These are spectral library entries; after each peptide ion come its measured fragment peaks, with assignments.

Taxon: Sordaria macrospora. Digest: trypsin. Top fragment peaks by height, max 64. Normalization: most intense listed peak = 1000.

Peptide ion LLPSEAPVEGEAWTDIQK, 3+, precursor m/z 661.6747
[
147.1129  136 = y1
157.0971  61 = int PS-CO
159.0775  37 = int EG-CO
159.0916  444 = immonium W
169.1339  88 = int PV-CO
185.0914  121 = int PS
187.0715  233 = int EG
187.0870  47
196.6073  45
197.1287  81 = int PV
199.1807  604 = a2
227.1754  240 = b2
229.1189  41 = int VE
242.1502  44 = int IQ
257.1616  96 = y2-H2O
258.1464  107 = y2-NH3
270.1071  45 = int SEA-H2O
275.1707  164 = y2
288.1198  95 = int SEA
296.1249  131 = int PSE-H2O
298.1028  96 = int EGE-H2O
314.1332  236 = int PSE
316.1145  44 = int EGE
326.1706  121 = int PVE
347.1809  72
355.6717  39
356.1720  55
383.1924  61 = int PVEG
384.1801  37
385.1715  698 = int PSEA
388.2563  192 = y3
397.2111  36
403.1584  89 = int WTD
458.3002  84
482.2227  234 = int PSEAP
484.2424  42
498.2531  47
503.2819  251 = y4
512.2347  154 = int PVEGE
553.3008  39
581.2936  386 = int PSEAPV
583.2661  79
604.3300  825 = y5
611.3355  161 = b6
613.2025  189
644.3022  52
710.3336  200
712.2656  41
767.3507  150
773.3991  187
790.4079  1000 = y6
825.3538  36
844.4316  53
861.4465  591 = y7
896.4037  252
967.4263  133
991.4753  41
1047.5012  380 = y9
1159.5273  54 = y10-NH3
1176.5492  168 = y10
1355.6670  36
1372.6631  154 = y12
1373.6796  288
1616.5527  37
]
Estimated probability: 0.99

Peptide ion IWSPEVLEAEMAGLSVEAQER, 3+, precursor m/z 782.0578
[
175.1190  94 = y1
187.0867  39
187.1077  22 = int SV
201.0875  49 = int EA
227.1025  47 = int PE
243.1342  25 = int LE
258.1450  26 = int GLS
260.1069  33 = int MAG
270.1446  26
272.1754  109 = a2
300.1704  170 = b2
304.1620  51 = y2
314.1323  37 = int SPE
318.1463  34
326.1705  87 = int PEV
330.1293  20 = int EAE
387.2007  71 = b3
413.1959  32
432.2197  88 = y3
439.2543  39 = int PEVL
443.2137  23 = int LEAE
503.2573  283 = y4
526.2908  50
568.2972  57 = int PEVLE
598.3651  26
613.2879  33
615.2786  20 = y5-NH3
632.2994  483 = y5
639.3400  44
655.3279  45
694.3543  34 = b6-H2O
695.3472  19
712.3667  138 = b6
726.3661  26
731.3690  373 = y6
768.3829  63
801.3767  33 = y7-NH3
818.4008  1000 = y7
825.4473  85 = b7
837.3951  23
841.4021  27
855.4116  66
899.4137  32
906.4602  28
931.4888  187 = y8
954.5005  135 = b8
970.4907  44 = y9-H2O
971.4748  48 = y9-NH3
988.5039  755 = y9
1025.5317  110 = b9
1041.4988  32
1057.4860  25
1059.5452  336 = y10
1114.5033  42
1132.5657  38
1136.5516  49 = b10-H2O
1154.5697  210 = b10
1190.5835  141 = y11
1245.6401  24
1301.6074  21 = y12-H2O
1319.6062  47
1390.6471  37
1414.6768  43
1520.6802  23
]
Estimated probability: 0.99

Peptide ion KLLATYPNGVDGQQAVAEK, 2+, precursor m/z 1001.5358
[
147.1128  69 = y1
155.1181  29
185.1286  36 = int LA
197.1646  72
224.1758  30 = b2-H2O
247.1431  42
258.1443  48 = y2-H2O
268.1662  34 = int LAT-H2O
276.1549  69 = y2
286.1764  33 = int LAT
318.1447  32
337.2588  70 = b3-H2O
347.1920  232 = y3
355.2695  99 = b3
398.3132  24 = a4
426.3057  136 = b4
431.2271  58
446.2603  108 = y4
449.2396  44 = int LATY
483.2198  34 = int PNGVD
509.3457  91 = b5-H2O
517.2958  57 = y5
527.3550  127 = b5
577.3348  24
645.3481  53 = y6
646.3851  31
657.3236  67
662.4241  141 = a6
672.4084  192 = b6-H2O
690.4160  439 = b6
779.4200  42
796.3607  61
830.4357  273 = y8
867.3971  44
901.5112  39 = b8
945.4616  142 = y9
949.4449  34
966.4631  75
993.0275  28 = parent-NH3++
1057.5984  55 = b10
1101.5521  117 = y11
1166.5394  48
1172.6300  99 = b11
1215.5961  66 = y12
1294.6267  38 = y13-H2O
1295.6342  161
1312.6444  1000 = y13
1314.6276  57
1358.7097  48
1458.7225  29
1475.7207  101 = y14
1476.7109  268
1485.7655  32 = b14
1486.7610  42 = b14 13C
1557.8032  67
1576.7572  124 = y15
1577.7603  161 = y15 13C
1647.8003  37 = y16
1648.7941  180
1656.8711  110
1727.9119  47
1761.8813  56
1873.9508  28 = y18
1985.0471  160
]
Estimated probability: 0.99

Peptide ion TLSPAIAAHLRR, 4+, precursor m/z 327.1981
[
98.9840  527
110.0711  342 = immonium H
112.0871  161 = immonium R-NH3
113.0715  63
115.0867  148
120.0809  60
126.4703  67
129.1023  146
141.1019  150 = int PA-CO
143.1181  61
157.0968  300 = int SP-CO
157.1333  346 = int AI-CO
169.0966  258 = int PA
172.5903  48
174.9920  438
175.1191  752 = y1
185.0918  395 = int SP
185.1282  196 = int AI
185.1645  96
186.1171  66
187.1438  975 = a2
198.3493  158
202.1180  48
209.1033  109 = int AH
213.1596  69
215.1393  373 = b2
238.1195  77 = int SPA-H2O
251.0003  64
256.1289  524 = int SPA
270.1919  50 = int LR
280.1385  115 = int AAH
282.6722  184 = y4-NH3++
283.2860  51
284.1588  73 = b3-H2O
288.2034  70
291.1864  105 = y4++
301.8370  78
302.1698  267 = b3
314.1935  62 = y2-NH3
318.1916  73 = y5-NH3++
344.9803  48
353.7098  77 = y6-NH3++
361.1985  317
362.2231  1000 = y6++
369.2147  81 = int LSPA
381.2164  127 = b4-H2O
399.2225  87 = b4
418.7635  517 = y7++
427.2766  250 = y3-NH3
444.2998  63 = y3
452.2491  227 = b5-H2O
470.2596  255 = b5
496.2953  60
502.8059  88 = y9++
516.2963  70
549.3278  99
564.3406  131 = y4-NH3
567.3312  87
583.3334  97 = b6
635.3705  80 = y5-NH3
663.4010  72
680.4186  68
740.6516  66
907.5558  500 = y8
]
Estimated probability: 0.99

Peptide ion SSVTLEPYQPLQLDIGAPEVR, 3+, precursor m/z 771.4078
[
175.0698  25 = b2
175.1194  92 = y1
181.0977  25
183.1497  84 = int PL-CO
187.1442  39 = int TL-CO
197.1286  33 = int TL-H2O
201.1235  70 = int VT
211.1447  42 = int PL
215.1403  69 = int TL
227.1033  22 = int EP
233.1281  114 = int PY-CO
242.1498  53 = int LQ
243.1338  35 = int LE
256.1299  118 = b3-H2O
261.1244  159 = int PY
270.1437  45
274.1871  174 = y2
278.1500  54
292.1295  82 = int YQ
326.1711  23 = int PEV
339.2038  221 = int QPL
344.1835  37 = int TLE
357.1774  208 = b4-H2O
365.2194  21
375.1868  82 = b4
383.2273  23
389.1818  469 = int PYQ
442.2646  41
443.2502  22 = int VTLE
452.2518  72
468.2085  21
470.2591  128 = b5-H2O
482.2251  26
483.2541  72 = y4-NH3
486.2298  33
488.2735  50 = b5
500.2889  316 = y4
518.2273  26 = int EPYQ
554.2917  27 = y5-NH3
567.3137  182 = int PLQLD
571.3217  230 = y5
581.2916  130
599.3048  188 = b6-H2O
617.3138  96 = b6
628.3412  1000 = y6
709.3818  31 = y13-H2O++
727.3804  118 = int PYQPLQ
741.4251  497 = y7
807.4327  18
840.4587  28
856.4493  575 = y8
955.4910  170
969.5324  529 = y9
987.4718  28 = b9-H2O
988.4571  20 = b9-NH3
1005.4859  97 = b9
1069.5637  19 = y19++
1079.5728  22 = y10-H2O
1080.5640  81 = y10-NH3
1097.6056  185 = y10
1098.5953  189
1210.6775  26 = y11
1290.6902  30 = y12-NH3
1307.7355  699 = y12
]
Estimated probability: 0.99

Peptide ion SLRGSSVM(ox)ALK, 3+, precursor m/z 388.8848
[
84.0447  29
84.0814  204 = immonium K-NH3
86.0971  273 = immonium L/I
87.0559  48
102.0553  39
129.1021  242 = y1-H2O
130.0863  224 = y1-NH3
147.1127  395 = y1
157.1337  45
159.1132  87
173.1285  268 = a2
191.0850  48 = int M(ox)A-CO
197.1291  47
207.6391  135
219.0795  181 = int M(ox)A
228.1384  48
231.1561  53
242.1859  40 = y2-H2O
260.1972  249 = y2
268.1650  34
276.6488  62
280.6609  27 = y5-NH3++
285.6551  51 = b6-H2O++
289.1736  34 = y5++
304.1661  29
318.1475  37 = int VM(ox)A
318.1869  24
330.1946  164
331.2328  341 = y3
332.1632  200 = int M(ox)AL
344.2406  27
355.5450  50
357.2253  63 = b3
367.5522  132 = parent-CH4SO+++
387.2478  42
397.2426  47
407.2307  61
414.2720  595 = y4-CH4SO
450.7671  98
473.2828  102 = a5
478.2690  718 = y4
483.2684  25 = b5-H2O
501.2758  164 = b5
507.3067  65 = y10-CH4SO++
513.3392  60 = y5-CH4SO
530.3022  24 = y10-H2O++
539.3094  37 = y10++
542.3063  30
552.2858  24
558.3002  55
560.3149  286 = y5-NH3
570.2988  508 = b6-H2O
572.3563  24
577.3406  99 = y5
588.3102  1000 = b6
600.3668  61
623.3646  168
641.3722  113
651.3616  31
659.3842  132 = a7
664.3644  43 = y6
687.3793  281 = b7
905.4531  35 = b9
964.5157  221 = y9
]
Estimated probability: 0.99